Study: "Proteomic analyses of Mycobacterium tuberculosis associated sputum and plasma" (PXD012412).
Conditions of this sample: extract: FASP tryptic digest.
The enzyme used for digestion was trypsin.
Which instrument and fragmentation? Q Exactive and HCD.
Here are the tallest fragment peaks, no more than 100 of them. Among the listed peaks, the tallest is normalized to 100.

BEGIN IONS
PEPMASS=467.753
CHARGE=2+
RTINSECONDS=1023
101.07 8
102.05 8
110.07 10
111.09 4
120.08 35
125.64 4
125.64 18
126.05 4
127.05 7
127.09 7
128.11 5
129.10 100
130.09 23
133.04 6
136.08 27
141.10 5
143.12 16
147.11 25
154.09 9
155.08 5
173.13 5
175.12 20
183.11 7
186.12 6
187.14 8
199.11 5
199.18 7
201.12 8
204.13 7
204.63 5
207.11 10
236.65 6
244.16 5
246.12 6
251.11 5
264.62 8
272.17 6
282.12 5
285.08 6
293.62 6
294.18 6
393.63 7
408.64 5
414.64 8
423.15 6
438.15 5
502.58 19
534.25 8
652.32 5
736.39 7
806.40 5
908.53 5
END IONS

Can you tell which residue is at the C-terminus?
The residue is lysine (K).

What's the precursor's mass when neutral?
933.491 Da, calculated as (m/z − 1.00728) × 2.

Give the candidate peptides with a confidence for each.
KGPTQEFK (prob. 0.99)

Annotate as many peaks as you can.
{"y1-H2O": 129.10, "imm(F)": 120.08, "y1": 147.11, "y1-NH3": 130.09, "imm(E)": 102.05, "imm(Q)": 101.07, "y4-NH3": 534.25, "y2": 294.18, "b2": 186.12, "y7": 806.40, "y5": 652.32}